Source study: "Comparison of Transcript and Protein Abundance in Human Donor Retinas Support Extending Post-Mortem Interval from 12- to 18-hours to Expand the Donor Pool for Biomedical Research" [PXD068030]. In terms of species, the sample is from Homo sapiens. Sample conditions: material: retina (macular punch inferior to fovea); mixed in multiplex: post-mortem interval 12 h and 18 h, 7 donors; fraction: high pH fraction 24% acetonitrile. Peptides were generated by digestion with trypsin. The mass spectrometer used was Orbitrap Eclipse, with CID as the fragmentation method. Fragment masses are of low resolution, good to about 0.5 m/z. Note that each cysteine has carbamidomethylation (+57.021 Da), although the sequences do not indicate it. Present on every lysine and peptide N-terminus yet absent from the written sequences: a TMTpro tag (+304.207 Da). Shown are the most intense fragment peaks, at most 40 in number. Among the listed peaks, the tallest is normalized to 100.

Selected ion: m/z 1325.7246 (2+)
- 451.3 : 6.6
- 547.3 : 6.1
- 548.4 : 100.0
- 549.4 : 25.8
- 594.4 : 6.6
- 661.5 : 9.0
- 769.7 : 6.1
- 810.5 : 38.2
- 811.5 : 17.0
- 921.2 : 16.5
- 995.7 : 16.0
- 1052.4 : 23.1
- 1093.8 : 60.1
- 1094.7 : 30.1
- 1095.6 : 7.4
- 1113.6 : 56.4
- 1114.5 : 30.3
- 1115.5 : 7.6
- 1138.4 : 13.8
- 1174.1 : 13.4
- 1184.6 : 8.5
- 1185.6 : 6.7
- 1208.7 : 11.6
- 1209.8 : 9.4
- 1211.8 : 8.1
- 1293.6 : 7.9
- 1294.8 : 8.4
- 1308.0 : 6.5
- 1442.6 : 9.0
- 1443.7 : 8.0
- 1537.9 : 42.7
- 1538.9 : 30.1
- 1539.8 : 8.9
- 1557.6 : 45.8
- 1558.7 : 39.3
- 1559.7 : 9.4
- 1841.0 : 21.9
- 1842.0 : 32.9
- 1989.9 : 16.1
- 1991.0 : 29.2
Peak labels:
548.4,y2
1093.8,y4
1113.6,b8
1557.6,b12
1537.9,y8
1558.7,b12 M+1
810.5,b5
1114.5,b8 M+1
1094.7,y4 M+1
1538.9,y8 M+1
549.4,y2 M+1
1052.4,b14^2
1841.0,y11
811.5,b5 M+1
921.2,y11^2
1989.9,b13
995.7,b13^2
1138.4,y15^2
1208.7,y5
1209.8,y5 M+1
661.5,y3
1442.6,b11
1184.6,b9
1443.7,b11 M+1
1185.6,b9 M+1
594.4,b3
451.3,y1
769.7,y8^2
Interpretation: AFATDSTDAEEDKIPK (almost certain, 99%)
Modifications: only the fixed ones | Chemical formula: C98[13C]21H191N21[15N]6O39 | Matched intensity: 83% | Protein match: S-arrestin (SAG, P10523) | Protein positions: 155-170 | Taxon: Homo sapiens | Neutral mass: 2649.435 Da